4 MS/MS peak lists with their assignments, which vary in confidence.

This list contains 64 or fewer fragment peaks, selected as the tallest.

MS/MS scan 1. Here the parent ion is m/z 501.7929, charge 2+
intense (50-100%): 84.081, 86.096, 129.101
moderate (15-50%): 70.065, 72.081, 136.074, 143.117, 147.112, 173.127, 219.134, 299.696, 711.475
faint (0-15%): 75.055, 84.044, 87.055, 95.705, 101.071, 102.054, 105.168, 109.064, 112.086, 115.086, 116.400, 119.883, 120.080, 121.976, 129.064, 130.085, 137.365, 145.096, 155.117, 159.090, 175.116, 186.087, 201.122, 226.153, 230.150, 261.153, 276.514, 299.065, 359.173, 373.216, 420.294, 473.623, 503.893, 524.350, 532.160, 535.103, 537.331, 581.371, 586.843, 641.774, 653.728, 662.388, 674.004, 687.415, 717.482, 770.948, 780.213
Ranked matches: no peptide assigned

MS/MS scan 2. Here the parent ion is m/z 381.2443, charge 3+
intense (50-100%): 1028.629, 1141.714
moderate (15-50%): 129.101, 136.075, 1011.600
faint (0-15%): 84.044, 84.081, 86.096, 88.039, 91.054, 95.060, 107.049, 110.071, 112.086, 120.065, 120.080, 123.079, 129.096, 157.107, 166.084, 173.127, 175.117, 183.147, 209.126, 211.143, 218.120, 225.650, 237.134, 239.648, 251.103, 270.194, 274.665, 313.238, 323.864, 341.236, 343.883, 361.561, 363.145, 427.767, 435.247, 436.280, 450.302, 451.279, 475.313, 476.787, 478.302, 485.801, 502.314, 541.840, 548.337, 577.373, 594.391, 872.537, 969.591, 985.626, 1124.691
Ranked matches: unknown

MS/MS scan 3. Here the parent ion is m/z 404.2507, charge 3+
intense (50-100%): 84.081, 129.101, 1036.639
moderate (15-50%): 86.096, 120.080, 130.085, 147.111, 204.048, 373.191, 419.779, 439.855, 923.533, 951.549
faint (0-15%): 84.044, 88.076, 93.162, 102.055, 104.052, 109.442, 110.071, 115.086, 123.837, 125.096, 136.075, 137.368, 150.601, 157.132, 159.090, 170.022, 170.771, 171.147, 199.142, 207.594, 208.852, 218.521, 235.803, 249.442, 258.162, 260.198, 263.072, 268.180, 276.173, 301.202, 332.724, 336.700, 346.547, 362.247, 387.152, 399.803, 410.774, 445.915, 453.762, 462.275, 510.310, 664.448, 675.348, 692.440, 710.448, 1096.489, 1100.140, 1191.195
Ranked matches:
#1 RTDKRFFLK: highly likely, 90%
Precursor error: +26.4 ppm
Protein match: Origin recognition complex subunit 5 (ORC5, O43913)
Residues: 322-330
Organism: Homo sapiens
Order not fixed by the main ion series: R1-T2, R5-F7, L8-K9
Annotated peaks: 84.081 (K-NH3 immonium), 86.096 (L/I immonium), 120.080 (F immonium), 130.085 (y1-NH3), 258.162 (b2), 260.198 (y2), 373.191 (b3), 419.779 (y6^2), 710.448 (y5), 923.533 (a7), 951.549 (b7), 1036.639 (y8-H2O)

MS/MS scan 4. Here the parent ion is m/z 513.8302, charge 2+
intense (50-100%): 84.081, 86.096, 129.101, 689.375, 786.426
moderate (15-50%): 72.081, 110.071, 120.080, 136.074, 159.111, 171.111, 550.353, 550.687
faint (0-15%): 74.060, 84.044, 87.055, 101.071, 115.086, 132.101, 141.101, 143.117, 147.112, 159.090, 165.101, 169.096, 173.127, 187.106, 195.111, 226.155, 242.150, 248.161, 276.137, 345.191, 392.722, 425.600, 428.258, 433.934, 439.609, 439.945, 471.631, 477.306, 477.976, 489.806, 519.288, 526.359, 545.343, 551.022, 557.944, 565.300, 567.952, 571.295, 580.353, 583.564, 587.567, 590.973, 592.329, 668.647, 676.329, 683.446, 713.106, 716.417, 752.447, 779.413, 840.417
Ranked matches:
#1 KPPNLTTKK: about even, 50%
#2 none of these: about even, 50%
Annotated peaks: 74.060 (T immonium), 84.081 (K-NH3 immonium), 86.096 (L/I immonium), 87.055 (N immonium), 129.101 (y1-H2O), 147.112 (y1), 226.155 (b2), 392.722 (y7-NH3^2), 477.306 (y4), 550.353 (b5), 752.447 (b7)

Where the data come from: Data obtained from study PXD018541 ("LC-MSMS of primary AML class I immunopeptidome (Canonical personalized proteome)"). Sample: Homo sapiens. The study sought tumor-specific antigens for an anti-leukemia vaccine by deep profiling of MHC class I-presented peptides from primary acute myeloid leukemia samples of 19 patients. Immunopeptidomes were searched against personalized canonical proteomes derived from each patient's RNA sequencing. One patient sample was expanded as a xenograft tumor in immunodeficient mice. Sample conditions: material: leukemic blasts; clinical group: acute myeloid leukemia; extract: MHC class I peptides. The peptides were not produced by a protease digestion step. MS instrument: Q Exactive HF.